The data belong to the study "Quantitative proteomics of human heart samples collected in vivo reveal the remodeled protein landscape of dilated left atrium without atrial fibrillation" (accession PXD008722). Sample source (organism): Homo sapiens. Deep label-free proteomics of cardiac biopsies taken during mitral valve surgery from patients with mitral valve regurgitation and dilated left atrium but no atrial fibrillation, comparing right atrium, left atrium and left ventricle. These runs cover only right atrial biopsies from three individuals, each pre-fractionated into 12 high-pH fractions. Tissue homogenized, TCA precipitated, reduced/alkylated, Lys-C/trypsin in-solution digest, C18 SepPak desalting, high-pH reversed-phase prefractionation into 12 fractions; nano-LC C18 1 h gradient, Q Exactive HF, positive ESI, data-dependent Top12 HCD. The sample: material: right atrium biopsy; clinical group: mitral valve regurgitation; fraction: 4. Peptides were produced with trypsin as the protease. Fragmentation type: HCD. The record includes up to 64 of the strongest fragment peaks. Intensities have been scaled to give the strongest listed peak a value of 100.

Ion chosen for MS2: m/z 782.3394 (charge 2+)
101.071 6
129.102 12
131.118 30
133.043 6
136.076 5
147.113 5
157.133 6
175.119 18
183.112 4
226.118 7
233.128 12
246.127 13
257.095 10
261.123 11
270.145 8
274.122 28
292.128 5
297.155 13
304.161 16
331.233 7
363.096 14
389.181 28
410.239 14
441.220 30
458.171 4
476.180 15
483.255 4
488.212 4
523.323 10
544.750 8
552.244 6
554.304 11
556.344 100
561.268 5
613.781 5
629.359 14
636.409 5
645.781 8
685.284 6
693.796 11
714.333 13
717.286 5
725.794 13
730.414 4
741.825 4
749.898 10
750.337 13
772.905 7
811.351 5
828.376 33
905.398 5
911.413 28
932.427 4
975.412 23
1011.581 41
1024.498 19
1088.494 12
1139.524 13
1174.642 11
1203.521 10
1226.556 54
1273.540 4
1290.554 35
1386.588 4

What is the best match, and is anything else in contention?
LC(cam)SDLM(ox)NC(cam)LHER
Match confidence: very high
Next best: none in contention

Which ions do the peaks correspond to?
133.043 = Imm-C(cam), 175.119 = y1, 246.127 = a2, 274.122 = b2, 304.161 = y2, 363.096 = C(cam)SD internal, 441.220 = y3, 458.171 = b4-18, 476.180 = b4, 488.212 = y7^2, 544.750 = y8^2, 554.304 = y4, 613.781 = y10-64^2, 645.781 = y10^2, 693.796 = y11-64^2, 714.333 = y5, 717.286 = y11-17^2, 725.794 = y11^2, 750.337 = prec-64^2, 811.351 = y6-17, 828.376 = y6, 911.413 = y7-64, 975.412 = y7, 1024.498 = y8-64, 1088.494 = y8, 1139.524 = y9-64, 1203.521 = y9, 1226.556 = y10-64, 1290.554 = y10, 1386.588 = y11-64
Probably co-isolated: PYQYPALTPEQKK, 2+, precursor 781.91. Ions: 147.113 = y1, 261.123 = b2, 389.181 = b3, 552.244 = b4, 629.359 = y5, 1011.581 = y9, 1174.642 = y10